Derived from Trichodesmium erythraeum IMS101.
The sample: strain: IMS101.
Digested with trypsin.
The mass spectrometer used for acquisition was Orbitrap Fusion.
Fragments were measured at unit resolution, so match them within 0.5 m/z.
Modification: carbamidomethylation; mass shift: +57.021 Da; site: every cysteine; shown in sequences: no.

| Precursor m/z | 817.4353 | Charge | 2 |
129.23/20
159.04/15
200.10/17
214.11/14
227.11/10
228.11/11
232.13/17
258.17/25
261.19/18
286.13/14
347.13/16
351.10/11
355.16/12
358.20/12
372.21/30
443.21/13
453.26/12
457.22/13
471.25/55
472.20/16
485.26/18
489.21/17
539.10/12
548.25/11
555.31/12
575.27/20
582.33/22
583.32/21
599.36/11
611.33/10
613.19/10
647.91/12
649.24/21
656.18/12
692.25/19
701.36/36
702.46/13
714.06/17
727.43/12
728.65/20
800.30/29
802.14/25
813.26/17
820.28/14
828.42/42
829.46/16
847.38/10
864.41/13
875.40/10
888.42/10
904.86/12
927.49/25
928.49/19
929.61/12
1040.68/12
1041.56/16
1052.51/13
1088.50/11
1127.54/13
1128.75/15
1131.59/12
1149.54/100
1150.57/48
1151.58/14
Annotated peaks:
159.04	b2+
258.17	b3+
355.16	b4-NH3+
372.21	b4+
457.22	a5+
471.25	y4-H2O+
472.20	y4-H2O+ isotope
485.26	b5+
489.21	y4+ or y8-H2O++
575.27	y10++
582.33	b6+
611.33	a7+
701.36	y6+
702.46	y6+ isotope
864.41	y7+
1052.51	y9+
1127.54	b11-H2O+
1131.59	y10-H2O+
1149.54	y10+
1150.57	y10+ isotope
Leading candidate: SAVNIPGMYPDTLKK
Estimated confidence: 99%
PTMs: none
Matched intensity: 42%
Backbone bonds with an ion: 7 of 14
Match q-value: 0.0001
Source protein: D-3-phosphoglycerate dehydrogenase (Tery_4196, Q10X24)
Position in protein: 310-324
Species: Trichodesmium erythraeum
Stretches of unproven order: S1-A2, G7-M8, P10-K15